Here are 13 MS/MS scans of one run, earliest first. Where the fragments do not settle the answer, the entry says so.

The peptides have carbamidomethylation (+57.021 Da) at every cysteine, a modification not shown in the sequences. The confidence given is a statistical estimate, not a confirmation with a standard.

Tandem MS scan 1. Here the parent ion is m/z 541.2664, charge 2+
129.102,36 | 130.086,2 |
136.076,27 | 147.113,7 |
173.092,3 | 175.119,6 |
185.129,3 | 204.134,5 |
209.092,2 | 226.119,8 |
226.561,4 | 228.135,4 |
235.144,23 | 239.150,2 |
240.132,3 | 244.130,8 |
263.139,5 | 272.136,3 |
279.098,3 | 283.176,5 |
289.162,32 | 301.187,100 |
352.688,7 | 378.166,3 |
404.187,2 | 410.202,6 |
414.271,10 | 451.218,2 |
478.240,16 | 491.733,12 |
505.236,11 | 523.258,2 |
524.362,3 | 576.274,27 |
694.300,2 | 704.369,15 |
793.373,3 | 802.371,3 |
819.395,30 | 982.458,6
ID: VYDKATDNR
Match probability: 99%
Mods: none
Calculated mass: 1080.5200 Da
Intensity explained: 75%
Fragment ions: 175.119 = y1, 289.162 = y2, 404.187 = y3, 505.236 = y4, 576.274 = y5, 704.369 = y6, 352.688 = y6++, 819.395 = y7, 410.202 = y7++, 982.458 = y8, 491.733 = y8++, 263.139 = b2, 378.166 = b3, 793.373 = b7, 272.136 = y2-NH3, 802.371 = y7-NH3, 235.144 = a2, 173.092 = internal-AT, 244.130 = internal-DK, 279.098 = internal-YD, 283.176 = internal-KAT-H2O, 301.187 = internal-KAT, 136.076 = Imm-Y

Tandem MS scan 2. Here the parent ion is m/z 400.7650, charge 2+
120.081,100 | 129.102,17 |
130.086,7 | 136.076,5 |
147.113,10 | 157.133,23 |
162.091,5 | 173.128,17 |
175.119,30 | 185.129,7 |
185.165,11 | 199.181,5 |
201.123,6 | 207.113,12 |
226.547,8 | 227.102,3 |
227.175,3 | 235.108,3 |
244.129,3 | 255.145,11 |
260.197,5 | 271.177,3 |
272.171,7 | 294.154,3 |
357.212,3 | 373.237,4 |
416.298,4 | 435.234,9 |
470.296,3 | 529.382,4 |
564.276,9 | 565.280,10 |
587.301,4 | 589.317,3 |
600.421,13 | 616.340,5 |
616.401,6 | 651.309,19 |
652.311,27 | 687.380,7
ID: IAKDLLK
Match probability: 45%
Other possibilities: AIDKILK (confidence 15%)
Another sequence also explains some of the peaks.
Fragment ions for the leading candidate: 147.113 = y1, 260.197 = y2, 616.401 = y5, 185.129 = b2, 129.102 = y1-H2O, 130.086 = y1-NH3, 470.296 = y4-H2O, 157.133 = a2

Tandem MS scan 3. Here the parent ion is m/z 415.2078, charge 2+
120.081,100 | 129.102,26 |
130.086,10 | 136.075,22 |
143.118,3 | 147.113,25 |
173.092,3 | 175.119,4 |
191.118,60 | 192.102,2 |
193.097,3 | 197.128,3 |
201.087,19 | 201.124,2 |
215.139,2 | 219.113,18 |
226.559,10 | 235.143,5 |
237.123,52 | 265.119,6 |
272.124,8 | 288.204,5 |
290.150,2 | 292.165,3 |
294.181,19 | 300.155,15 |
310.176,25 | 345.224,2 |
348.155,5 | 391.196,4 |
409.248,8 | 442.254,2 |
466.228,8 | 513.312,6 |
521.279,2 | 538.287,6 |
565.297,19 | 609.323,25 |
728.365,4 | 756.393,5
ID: TYVGDFK
Match probability: 98%
Mods: none
Calculated mass: 828.4018 Da
Intensity explained: 55%
Fragment ions: 147.113 = y1, 294.181 = y2, 466.228 = y4, 565.297 = y5, 728.365 = y6, 265.119 = b2, 129.102 = y1-H2O, 130.086 = y1-NH3, 391.196 = y3-H2O, 237.123 = a2, 272.124 = internal-VGD, 120.081 = Imm-F, 136.075 = Imm-Y

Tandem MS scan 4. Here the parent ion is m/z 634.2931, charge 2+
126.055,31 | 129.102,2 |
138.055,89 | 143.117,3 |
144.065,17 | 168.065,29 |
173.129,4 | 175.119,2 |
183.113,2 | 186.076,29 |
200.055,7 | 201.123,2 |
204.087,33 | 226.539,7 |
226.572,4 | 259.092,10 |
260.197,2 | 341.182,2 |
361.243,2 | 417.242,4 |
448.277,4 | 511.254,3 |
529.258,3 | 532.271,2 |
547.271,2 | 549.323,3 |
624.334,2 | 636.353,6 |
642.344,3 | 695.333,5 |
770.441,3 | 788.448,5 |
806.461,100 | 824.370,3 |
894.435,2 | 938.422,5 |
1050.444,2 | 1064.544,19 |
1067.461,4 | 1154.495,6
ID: LSENEYDIER
Match probability: 90%
Mods: none
Calculated mass: 1266.5728 Da
Intensity explained: 9%
Fragment ions: 175.119 = y1, 417.242 = y3, 532.271 = y4, 695.333 = y5, 824.370 = y6, 938.422 = y7, 1067.461 = y8, 1154.495 = y9, 201.123 = b2, 1050.444 = y8-NH3, 183.113 = b2-H2O, 173.129 = a2

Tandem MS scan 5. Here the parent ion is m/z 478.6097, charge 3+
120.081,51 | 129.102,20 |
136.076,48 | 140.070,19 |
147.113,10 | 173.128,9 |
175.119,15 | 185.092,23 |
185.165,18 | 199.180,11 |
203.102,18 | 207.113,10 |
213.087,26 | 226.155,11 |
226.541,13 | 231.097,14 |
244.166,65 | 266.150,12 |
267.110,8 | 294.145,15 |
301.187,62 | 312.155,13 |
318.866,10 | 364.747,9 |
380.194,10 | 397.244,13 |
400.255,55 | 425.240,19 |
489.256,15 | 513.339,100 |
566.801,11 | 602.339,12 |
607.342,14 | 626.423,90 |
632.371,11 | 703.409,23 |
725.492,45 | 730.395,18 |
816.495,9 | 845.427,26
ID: KLHATYLSYLPK
Match probability: 90%
Mods: none
Calculated mass: 1432.8078 Da
Intensity explained: 20%
Fragment ions: 147.113 = y1, 244.166 = y2, 607.342 = y5, 129.102 = y1-H2O, 226.155 = y2-H2O, 703.409 = y6-NH3, 136.076 = Imm-Y
Further peaks fit a co-eluting peptide: ETVIIVGPK (2+), giving 231.097 = b2, 301.187 = y3, 400.255 = y4, 513.339 = y5, 626.423 = y6, 725.492 = y7

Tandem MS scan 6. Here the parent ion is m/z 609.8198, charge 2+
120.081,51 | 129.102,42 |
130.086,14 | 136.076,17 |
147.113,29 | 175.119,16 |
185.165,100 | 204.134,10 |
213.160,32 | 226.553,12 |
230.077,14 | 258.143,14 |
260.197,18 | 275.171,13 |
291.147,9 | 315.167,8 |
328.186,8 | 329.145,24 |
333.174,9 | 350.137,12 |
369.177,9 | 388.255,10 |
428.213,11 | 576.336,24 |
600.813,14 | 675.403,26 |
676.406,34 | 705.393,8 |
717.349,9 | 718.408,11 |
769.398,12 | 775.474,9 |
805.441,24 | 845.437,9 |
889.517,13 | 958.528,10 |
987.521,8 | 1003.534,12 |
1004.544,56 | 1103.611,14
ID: QGDISTLTIDR
Match probability: 90%
Mods: none
Calculated mass: 1217.6252 Da
Intensity explained: 8%
Fragment ions: 175.119 = y1, 718.408 = y6, 805.441 = y7, 600.813 = p-H2O++
Further peaks fit a co-eluting peptide: IVDNVVSTLQK (2+), giving 147.113 = y1, 213.160 = b2, 275.171 = y2, 328.186 = b3, 388.255 = y3, 576.336 = y5, 675.403 = y6

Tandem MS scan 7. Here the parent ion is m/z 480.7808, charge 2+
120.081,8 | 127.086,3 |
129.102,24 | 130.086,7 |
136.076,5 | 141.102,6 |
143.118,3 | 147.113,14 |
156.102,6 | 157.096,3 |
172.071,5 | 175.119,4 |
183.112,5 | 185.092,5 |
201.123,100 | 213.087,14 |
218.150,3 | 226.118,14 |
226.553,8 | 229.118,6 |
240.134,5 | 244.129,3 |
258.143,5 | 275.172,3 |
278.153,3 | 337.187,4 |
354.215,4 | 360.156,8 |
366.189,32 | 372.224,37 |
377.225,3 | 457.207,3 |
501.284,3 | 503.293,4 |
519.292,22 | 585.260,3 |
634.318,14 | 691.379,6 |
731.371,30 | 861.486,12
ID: VGLTNVVMK
Match probability: 99%
Mods: none
Calculated mass: 959.5474 Da
Intensity explained: 17%
Fragment ions: 147.113 = y1, 278.153 = y2, 377.225 = y3, 691.379 = y6, 861.486 = y8, 157.096 = b2, 130.086 = y1-NH3, 337.187 = y6-H2O++, 129.102 = a2
Further peaks fit a co-eluting peptide: DIPDFPQK (2+), giving 229.118 = b2, 275.172 = y2, 372.224 = y3, 519.292 = y4, 634.318 = y5, 731.371 = y6

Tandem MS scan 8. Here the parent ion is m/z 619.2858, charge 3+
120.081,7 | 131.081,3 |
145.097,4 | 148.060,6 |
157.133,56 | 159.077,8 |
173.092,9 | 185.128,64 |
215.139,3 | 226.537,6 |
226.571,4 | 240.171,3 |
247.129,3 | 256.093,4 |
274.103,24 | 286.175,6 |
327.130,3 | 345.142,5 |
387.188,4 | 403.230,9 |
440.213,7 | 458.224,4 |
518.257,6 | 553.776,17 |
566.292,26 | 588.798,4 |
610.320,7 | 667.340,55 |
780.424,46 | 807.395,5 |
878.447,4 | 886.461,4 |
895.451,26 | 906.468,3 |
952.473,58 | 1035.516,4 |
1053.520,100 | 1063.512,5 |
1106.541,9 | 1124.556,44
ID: TDPGNPEVCPVWGYHK
Match probability: 55%
Fragment ions: 886.461 = y7

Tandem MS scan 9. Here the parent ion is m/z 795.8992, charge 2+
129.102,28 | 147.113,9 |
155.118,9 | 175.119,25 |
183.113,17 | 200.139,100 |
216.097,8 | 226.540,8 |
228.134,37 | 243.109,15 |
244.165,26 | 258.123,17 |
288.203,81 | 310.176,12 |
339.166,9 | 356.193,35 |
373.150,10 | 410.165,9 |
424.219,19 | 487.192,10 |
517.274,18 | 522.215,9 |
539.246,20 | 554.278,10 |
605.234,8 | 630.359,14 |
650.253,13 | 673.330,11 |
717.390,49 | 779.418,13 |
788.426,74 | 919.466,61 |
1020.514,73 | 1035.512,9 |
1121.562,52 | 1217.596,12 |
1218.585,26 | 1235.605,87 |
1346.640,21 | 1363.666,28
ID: NLQNTTMASINDLR
Match probability: 99%
Mods: none
Calculated mass: 1589.7832 Da
Intensity explained: 77%
Fragment ions: 175.119 = y1, 288.203 = y2, 517.274 = y4, 630.359 = y5, 717.390 = y6, 788.426 = y7, 919.466 = y8, 1020.514 = y9, 1121.562 = y10, 1235.605 = y11, 1363.666 = y12, 228.134 = b2, 356.193 = b3, 1217.596 = y11-H2O, 1218.585 = y11-NH3, 1346.640 = y12-NH3, 673.330 = y12-H2O++, 339.166 = b3-NH3, 200.139 = a2, 216.097 = internal-NT, 243.109 = internal-QN

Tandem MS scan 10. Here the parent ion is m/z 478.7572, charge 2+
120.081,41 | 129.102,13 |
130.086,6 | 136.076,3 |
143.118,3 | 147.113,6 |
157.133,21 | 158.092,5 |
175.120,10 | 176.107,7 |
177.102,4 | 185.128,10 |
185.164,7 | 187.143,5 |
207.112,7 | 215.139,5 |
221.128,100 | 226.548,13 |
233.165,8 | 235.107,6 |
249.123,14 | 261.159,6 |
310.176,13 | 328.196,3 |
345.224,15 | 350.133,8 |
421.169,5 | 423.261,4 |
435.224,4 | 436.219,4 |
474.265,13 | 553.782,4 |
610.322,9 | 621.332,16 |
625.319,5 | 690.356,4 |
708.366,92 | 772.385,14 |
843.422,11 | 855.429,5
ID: LAFSDIYK
Match probability: 99%
Mods: none
Calculated mass: 955.5015 Da
Intensity explained: 30%
Fragment ions: 147.113 = y1, 310.176 = y2, 423.261 = y3, 625.319 = y5, 772.385 = y6, 843.422 = y7, 185.128 = b2, 129.102 = y1-H2O, 130.086 = y1-NH3, 157.133 = a2, 350.133 = internal-FSD, 421.169 = internal-AFSD, 120.081 = Imm-F, 136.076 = Imm-Y

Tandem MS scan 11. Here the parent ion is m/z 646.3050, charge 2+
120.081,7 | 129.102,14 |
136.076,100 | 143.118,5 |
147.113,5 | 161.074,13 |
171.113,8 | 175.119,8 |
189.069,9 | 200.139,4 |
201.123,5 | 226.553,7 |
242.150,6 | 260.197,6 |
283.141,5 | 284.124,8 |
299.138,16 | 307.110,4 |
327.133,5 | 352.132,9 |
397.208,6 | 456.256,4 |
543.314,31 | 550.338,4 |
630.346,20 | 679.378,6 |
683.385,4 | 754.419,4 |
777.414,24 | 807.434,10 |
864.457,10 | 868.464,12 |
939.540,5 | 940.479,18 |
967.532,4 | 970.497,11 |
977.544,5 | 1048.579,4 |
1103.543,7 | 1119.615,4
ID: GMYYFSPGELK
Match probability: 99%
Mods: none
Calculated mass: 1290.5955 Da
Intensity explained: 68%
Fragment ions: 147.113 = y1, 260.197 = y2, 543.314 = y5, 630.346 = y6, 777.414 = y7, 940.479 = y8, 1103.543 = y9, 189.069 = b2, 352.132 = b3, 129.102 = y1-H2O, 161.074 = a2, 284.124 = internal-PGE, 299.138 = internal-YY-CO, 327.133 = internal-YY, 397.208 = internal-PGEL, 120.081 = Imm-F, 136.076 = Imm-Y
Further peaks fit a co-eluting peptide: GRIEINANVYQEIVYR (3+), giving 175.119 = y1, 456.256 = b4, 550.338 = y4, 679.378 = y5, 683.385 = b6, 754.419 = b7, 807.434 = y6, 868.464 = b8, 967.532 = b9, 970.497 = y7

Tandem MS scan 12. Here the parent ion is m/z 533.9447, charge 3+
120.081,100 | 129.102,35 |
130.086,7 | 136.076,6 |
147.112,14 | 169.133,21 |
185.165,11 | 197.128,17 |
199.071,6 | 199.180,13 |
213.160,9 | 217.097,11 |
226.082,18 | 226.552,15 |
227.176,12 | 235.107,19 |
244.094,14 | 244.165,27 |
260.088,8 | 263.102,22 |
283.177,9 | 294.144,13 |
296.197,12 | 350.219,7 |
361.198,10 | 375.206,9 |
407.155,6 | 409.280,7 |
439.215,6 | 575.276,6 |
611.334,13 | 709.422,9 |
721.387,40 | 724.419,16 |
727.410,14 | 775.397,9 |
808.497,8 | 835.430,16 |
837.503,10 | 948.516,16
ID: ENISDGFIIHVMPK
Match probability: 99%
Mods: none
Calculated mass: 1598.8127 Da
Intensity explained: 46%
Fragment ions: 147.112 = y1, 244.165 = y2, 375.206 = y3, 611.334 = y5, 724.419 = y6, 837.503 = y7, 244.094 = b2, 129.102 = y1-H2O, 130.086 = y1-NH3, 226.082 = b2-H2O, 260.088 = internal-SDG, 350.219 = internal-IHV, 407.155 = internal-SDGF, 120.081 = Imm-F

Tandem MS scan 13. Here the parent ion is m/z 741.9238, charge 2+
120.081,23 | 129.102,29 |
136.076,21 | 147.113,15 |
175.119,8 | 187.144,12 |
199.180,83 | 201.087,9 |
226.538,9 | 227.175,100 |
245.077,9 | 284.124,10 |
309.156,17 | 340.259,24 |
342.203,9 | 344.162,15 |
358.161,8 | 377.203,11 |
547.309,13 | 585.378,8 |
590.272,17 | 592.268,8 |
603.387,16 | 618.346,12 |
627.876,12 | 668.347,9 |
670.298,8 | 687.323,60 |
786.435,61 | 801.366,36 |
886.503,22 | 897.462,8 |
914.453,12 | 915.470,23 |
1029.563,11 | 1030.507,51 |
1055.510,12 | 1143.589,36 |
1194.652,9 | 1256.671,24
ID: ILLLDEPAAGLTEK
Match probability: 99%
Mods: none
Calculated mass: 1481.8341 Da
Intensity explained: 59%
Fragment ions: 147.113 = y1, 377.203 = y3, 547.309 = y5, 618.346 = y6, 786.435 = y8, 915.470 = y9, 1030.507 = y10, 1143.589 = y11, 1256.671 = y12, 227.175 = b2, 340.259 = b3, 129.102 = y1-H2O, 897.462 = y9-H2O, 199.180 = a2, 245.077 = internal-DE, 342.203 = internal-LLD, 358.161 = internal-LDE
Further peaks fit a co-eluting peptide: KLFTIPGEPPNLLNPPTGCR (3+), giving 175.119 = y1, 590.272 = y5, 603.387 = b5, 687.323 = y6, 801.366 = y7, 886.503 = b8, 914.453 = y8, 1194.652 = b11

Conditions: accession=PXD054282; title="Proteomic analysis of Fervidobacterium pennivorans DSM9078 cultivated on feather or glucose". The specimen is from Fervidobacterium pennivorans DSM 9078. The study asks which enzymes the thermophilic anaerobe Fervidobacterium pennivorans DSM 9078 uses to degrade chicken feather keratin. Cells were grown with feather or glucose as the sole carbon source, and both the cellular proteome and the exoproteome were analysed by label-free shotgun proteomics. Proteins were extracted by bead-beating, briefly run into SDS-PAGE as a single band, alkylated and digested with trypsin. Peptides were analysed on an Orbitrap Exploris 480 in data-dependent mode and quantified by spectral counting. Experimental condition: strain: DSM 9078; genome: CP003260. Protease used: trypsin. The data come from Orbitrap Exploris 480.